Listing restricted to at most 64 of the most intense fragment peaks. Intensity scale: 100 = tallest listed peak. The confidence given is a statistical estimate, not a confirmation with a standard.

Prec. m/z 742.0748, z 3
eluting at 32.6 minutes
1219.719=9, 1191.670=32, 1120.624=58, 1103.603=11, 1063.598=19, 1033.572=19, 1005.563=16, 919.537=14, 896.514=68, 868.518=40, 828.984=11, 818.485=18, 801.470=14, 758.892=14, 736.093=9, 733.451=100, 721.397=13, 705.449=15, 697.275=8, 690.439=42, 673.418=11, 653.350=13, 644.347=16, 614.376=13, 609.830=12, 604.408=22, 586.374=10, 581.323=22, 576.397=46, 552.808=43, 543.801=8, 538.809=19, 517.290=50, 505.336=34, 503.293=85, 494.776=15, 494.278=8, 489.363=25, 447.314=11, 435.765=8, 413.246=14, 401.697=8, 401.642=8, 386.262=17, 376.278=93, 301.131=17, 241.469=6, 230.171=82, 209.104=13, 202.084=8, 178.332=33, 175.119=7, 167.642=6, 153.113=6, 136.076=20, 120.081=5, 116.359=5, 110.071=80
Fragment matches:
376.278: y1 +K[+229.1629]
489.363: y2 +I
576.397: y3 +S
690.439: y4 +N
919.537: y6 +TQ
1063.598: y8 +GS
1120.624: y9 +G
1191.670: y10 +A
505.336: b2 +FK[+229.1629]
604.408: b3 +V
733.451: b4 +E
896.514: b5 +Y
1033.572: b6 +H
517.290: b6²⁺
552.808: b7²⁺ +A
581.323: b8²⁺ +G
609.830: b9²⁺ +G
653.350: b10²⁺ +S
673.418: y4-NH3
801.470: y5-NH3
1103.603: y9-NH3
543.801: b7-H2O²⁺
644.347: b10-H2O²⁺
758.892: b12-H2O²⁺
705.449: a4
868.518: a5
202.084: int. NS
209.104: int. HA
301.131: int. YH
110.071: imm H
120.081: imm F
136.076: imm Y
230.171: tag ion
Putative peptide: FK[+229.1629]VEYHAGGSTQNSIK[+229.1629], 95%; alternatively K[+229.1629]FVEYHAGGSTQNSIK[+229.1629], 5%
Modified residues: a TMT 6/10/11-plex tag on K2 and a TMT 6/10/11-plex tag on K16; Chemical formula: C94[13C]8H160N24[15N]2O29; Cleavages seen: 13 of 15; From protein: Adenosine kinase (ADK, P55263); Residues: 73-88; Measured neutral mass: 2223.203 Da

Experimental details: The sample is from Homo sapiens. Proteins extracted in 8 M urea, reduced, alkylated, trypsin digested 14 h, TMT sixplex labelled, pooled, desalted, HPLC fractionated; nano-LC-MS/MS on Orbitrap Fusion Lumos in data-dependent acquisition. Cleaved with trypsin. Spectra were recorded on Orbitrap Fusion Lumos using HCD fragmentation.